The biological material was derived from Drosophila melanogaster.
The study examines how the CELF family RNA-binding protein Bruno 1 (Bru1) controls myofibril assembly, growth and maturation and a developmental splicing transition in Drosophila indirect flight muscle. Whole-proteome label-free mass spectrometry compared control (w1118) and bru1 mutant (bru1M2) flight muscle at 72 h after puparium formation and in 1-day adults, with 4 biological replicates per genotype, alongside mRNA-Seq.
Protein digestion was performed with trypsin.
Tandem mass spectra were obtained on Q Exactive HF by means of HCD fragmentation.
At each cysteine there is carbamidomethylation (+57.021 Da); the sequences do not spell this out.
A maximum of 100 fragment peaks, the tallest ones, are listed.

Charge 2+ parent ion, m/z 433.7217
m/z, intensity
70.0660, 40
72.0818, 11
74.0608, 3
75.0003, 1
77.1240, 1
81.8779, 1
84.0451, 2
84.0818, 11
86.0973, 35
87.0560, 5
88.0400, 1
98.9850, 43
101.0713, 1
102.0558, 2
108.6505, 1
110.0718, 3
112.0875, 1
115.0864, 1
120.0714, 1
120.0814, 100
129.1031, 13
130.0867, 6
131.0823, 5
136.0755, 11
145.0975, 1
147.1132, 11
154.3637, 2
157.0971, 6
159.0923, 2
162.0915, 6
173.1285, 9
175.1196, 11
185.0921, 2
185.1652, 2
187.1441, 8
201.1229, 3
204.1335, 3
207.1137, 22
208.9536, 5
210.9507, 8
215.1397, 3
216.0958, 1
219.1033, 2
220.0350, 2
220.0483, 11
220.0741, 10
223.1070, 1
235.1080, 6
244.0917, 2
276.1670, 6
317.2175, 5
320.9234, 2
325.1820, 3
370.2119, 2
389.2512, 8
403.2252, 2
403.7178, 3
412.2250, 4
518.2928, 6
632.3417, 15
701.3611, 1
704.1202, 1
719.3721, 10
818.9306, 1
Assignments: 175.1196 -> y1 +R; 276.1670 -> y2 +T; 389.2512 -> y3 +L; 518.2928 -> y4 +E; 632.3417 -> y5 +N; 719.3721 -> y6 +S; 235.1080 -> b2 +FS; 701.3611 -> y6-H2O; 207.1137 -> a2; 187.1441 -> int LT-CO; 215.1397 -> int LT; 244.0917 -> int NE; 74.0608 -> Imm-T; 84.0451 -> Imm-E-H2O; 86.0973 -> Imm-L/I; 87.0560 -> Imm-N; 102.0558 -> Imm-E; 112.0875 -> Imm-R-NH3; 120.0814 -> Imm-F
Call: FSNELTR
Reliability: 0.99
Modifications: none; Share of listed intensity explained: 48%; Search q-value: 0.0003; Organism: Drosophila melanogaster; Residues whose order the peaks leave open: none